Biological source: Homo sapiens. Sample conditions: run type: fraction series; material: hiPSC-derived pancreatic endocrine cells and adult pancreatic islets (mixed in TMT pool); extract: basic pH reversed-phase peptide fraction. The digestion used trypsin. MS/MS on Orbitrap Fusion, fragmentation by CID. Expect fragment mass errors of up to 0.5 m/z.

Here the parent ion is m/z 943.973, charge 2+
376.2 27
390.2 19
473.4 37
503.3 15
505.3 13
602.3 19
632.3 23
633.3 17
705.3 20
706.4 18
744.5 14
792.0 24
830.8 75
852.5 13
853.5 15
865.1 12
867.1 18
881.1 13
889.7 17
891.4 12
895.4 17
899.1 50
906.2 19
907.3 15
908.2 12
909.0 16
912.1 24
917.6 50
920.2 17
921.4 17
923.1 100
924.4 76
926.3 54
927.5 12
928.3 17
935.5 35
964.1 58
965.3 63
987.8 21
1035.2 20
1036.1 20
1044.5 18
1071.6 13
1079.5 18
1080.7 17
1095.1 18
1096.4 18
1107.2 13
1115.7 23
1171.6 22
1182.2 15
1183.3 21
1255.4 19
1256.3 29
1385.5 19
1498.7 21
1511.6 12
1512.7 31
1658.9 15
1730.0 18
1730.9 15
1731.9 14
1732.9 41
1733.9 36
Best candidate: (tmt)-C(cam)LEC(cam)GDAFSLEK(tmt) (very high)
PTMs: a TMT 6/10/11-plex tag on the N-terminus, carbamidomethylation on C1, carbamidomethylation on C4 and a TMT 6/10/11-plex tag on K12
Calculated monoisotopic mass: 1885.9320 Da
Explained intensity: 26%
Bonds covered: 9 of 11
Protein match: Zinc finger protein 687 (ZNF687, Q8N1G0)
Protein's organism: Homo sapiens
Measured neutral mass: 1885.931 Da
Order not fixed by the main ion series: G5-D6, S9-L10
Peak identities:
923.1  y6
964.1  b6
376.2  y1
792.0  b4
632.3  b3
705.3  y4
1035.2  b7
1255.4  y9
390.2  b1
906.2  y6-NH3
1095.1  y8
1182.2  b8
503.3  b2
852.5  y5
505.3  y2
1511.6  b11